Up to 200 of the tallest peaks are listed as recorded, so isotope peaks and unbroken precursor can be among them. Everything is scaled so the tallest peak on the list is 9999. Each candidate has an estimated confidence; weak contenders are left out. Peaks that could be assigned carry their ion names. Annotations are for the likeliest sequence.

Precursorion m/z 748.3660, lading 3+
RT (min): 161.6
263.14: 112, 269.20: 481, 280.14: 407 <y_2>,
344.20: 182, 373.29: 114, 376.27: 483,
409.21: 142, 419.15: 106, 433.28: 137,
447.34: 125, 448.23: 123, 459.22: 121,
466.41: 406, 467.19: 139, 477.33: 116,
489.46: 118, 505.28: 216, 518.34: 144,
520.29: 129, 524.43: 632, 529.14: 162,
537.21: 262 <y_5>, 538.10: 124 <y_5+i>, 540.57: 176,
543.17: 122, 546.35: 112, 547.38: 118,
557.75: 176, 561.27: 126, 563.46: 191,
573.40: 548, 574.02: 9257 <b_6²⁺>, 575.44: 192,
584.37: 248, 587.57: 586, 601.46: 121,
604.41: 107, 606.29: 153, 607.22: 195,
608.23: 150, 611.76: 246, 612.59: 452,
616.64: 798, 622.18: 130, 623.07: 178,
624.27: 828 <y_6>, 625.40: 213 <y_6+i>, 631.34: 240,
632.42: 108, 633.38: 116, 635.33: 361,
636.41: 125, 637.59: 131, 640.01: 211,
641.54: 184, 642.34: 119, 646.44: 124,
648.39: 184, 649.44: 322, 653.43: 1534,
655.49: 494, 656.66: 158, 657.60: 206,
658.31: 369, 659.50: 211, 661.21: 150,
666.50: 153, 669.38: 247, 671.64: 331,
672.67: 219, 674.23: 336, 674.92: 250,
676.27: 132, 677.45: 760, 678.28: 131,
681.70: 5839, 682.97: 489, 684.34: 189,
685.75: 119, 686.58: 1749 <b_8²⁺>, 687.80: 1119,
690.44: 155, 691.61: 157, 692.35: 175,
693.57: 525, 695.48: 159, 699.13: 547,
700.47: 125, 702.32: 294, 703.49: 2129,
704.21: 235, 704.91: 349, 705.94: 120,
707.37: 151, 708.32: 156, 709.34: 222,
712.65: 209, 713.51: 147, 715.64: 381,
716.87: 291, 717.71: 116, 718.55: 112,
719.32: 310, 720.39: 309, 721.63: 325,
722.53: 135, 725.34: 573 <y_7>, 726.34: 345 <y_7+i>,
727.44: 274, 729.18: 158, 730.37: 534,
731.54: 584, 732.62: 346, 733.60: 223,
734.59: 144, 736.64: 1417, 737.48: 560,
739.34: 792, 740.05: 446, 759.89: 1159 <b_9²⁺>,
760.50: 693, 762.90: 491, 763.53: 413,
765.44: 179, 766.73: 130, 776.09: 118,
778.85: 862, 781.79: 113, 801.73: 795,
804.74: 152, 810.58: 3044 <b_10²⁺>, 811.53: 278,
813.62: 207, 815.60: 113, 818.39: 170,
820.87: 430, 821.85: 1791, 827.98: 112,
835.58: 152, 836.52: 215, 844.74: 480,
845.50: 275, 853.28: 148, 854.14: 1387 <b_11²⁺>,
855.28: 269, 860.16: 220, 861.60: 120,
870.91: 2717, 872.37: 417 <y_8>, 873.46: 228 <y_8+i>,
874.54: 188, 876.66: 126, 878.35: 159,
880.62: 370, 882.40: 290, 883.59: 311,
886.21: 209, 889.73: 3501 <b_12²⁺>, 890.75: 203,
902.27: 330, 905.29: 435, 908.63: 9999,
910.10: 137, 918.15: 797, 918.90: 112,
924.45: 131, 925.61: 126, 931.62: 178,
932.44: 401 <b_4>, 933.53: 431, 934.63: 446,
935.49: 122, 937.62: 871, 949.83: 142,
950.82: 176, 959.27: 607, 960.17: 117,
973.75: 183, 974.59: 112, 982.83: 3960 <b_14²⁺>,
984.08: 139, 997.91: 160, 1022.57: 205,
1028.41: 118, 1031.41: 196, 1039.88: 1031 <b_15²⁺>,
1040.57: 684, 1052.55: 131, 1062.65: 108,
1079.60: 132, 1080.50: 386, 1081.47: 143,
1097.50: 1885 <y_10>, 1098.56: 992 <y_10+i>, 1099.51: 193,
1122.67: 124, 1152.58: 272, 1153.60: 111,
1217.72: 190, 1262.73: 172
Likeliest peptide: (tmt)-DK(tmt)DDDVPQFTSAGENF 99%
Calculated mass: 2242.0796 Da
Share of listed intensity explained: 31%
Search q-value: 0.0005
Source protein: Cytosol aminopeptidase (Lap3, Q68FS4)
Location: 44-59
Precursor neutral mass: 2242.076 Da

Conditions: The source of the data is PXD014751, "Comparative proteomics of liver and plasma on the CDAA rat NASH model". The biological material was derived from Rattus norvegicus. Experimental condition: strain: Han Wistar (RjHan:WI); time: 12 weeks on diet; diet: CDAA and CSAA animals mixed in one TMT plex. Enzymatic digestion was performed using trypsin. Recorded with CID fragmentation (instrument: Orbitrap Fusion Lumos). Fragment m/z values are accurate only to about 0.5.